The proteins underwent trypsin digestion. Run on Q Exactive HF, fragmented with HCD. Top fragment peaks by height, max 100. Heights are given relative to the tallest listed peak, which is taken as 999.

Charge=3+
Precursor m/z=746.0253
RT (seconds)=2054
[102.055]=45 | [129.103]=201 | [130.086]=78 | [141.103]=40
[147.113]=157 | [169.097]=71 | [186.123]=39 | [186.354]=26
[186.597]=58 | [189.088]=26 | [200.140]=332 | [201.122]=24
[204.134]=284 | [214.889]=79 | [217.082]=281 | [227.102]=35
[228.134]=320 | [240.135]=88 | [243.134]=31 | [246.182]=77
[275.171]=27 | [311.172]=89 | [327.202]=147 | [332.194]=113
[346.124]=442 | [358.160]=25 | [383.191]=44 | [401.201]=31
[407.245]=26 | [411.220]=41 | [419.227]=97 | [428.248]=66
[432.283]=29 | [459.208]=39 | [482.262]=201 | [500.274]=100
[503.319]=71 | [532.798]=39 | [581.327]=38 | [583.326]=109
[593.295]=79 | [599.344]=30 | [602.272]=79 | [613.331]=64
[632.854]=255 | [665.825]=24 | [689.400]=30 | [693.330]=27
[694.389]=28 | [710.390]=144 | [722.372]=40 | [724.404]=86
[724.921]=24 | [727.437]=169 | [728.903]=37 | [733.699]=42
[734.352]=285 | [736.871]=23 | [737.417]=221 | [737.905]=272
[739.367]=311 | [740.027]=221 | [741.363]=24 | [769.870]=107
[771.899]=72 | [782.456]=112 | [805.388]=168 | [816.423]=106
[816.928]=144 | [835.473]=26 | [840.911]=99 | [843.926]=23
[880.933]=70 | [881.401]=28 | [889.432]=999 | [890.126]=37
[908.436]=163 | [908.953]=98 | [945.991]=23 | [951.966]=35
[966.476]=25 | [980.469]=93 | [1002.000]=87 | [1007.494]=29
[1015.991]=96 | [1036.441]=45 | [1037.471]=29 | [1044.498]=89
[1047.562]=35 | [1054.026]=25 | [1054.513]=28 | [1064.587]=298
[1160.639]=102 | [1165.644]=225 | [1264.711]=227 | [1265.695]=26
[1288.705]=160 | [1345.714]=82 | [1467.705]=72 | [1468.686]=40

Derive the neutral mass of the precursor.
Computed: 2235.054 Da. Method: (m/z − 1.00728) × 3.

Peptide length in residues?
The peptide is 23 residues long.

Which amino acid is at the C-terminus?
The residue is lysine (K).

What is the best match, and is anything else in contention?
TDELPAAAPADSAREHGSQAGGK
Estimated probability: 98%

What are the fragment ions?
102.055 → imm E
129.103 → y1-H2O
130.086 → y1-NH3
147.113 → y1
186.123 → y2-H2O
189.088 → a2
204.134 → y2
217.082 → b2
240.135 → PAA internal
311.172 → PAAA internal
332.194 → y4
346.124 → b3
358.160 → DEL internal
411.220 → ELPA internal
459.208 → b4
734.352 → y15++
740.027 → precursor-H2O+++
741.363 → y8
769.870 → y16++
805.388 → y17++
840.911 → y18++
889.432 → y19++
1467.705 → y15
Probable co-eluting peptide: NIVTPRTPPPSQGK (2+, m/z 746.42): b2 228.134, b3 327.202, y4 419.227, b4 428.248, y6 613.331, b7 782.456, y10 1064.587, b11 1160.639, b12 1288.705, b13 1345.714